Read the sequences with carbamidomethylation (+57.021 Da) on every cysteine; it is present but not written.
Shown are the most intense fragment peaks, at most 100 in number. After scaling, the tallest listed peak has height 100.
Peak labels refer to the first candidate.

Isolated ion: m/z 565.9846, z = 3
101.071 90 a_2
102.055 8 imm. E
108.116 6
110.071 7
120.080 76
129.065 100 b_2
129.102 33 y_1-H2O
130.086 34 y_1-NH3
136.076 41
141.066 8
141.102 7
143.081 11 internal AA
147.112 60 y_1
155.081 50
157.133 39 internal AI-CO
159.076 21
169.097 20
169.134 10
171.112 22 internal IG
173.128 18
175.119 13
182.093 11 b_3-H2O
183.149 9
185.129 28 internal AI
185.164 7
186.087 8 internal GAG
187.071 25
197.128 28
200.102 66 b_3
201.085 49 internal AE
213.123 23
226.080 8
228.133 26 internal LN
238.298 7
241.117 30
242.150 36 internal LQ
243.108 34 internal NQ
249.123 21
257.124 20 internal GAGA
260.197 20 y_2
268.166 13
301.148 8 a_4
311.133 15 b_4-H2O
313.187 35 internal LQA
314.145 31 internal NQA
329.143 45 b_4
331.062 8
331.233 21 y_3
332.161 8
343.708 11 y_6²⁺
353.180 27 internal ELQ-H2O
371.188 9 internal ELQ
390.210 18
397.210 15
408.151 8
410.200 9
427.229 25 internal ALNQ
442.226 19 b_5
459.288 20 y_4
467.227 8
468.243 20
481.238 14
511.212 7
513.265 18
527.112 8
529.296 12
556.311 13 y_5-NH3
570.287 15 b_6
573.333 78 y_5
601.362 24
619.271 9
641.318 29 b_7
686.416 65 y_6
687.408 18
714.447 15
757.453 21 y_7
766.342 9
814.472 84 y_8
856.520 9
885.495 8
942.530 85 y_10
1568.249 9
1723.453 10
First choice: GAAELQAIGAGALNQAIK
Confidence in the match: confident, 99%
Calculated mass: 1694.9315 Da; Intensity explained: 66%; Cleavages seen: 15 of 17; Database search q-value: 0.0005; Stretches of unproven order: G1-A2, G9-A10

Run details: The protease here was trypsin. The mass spectrometer used for acquisition was Q Exactive. Processing: isotope clusters collapsed and converted to charge 1; other peaks left as measured.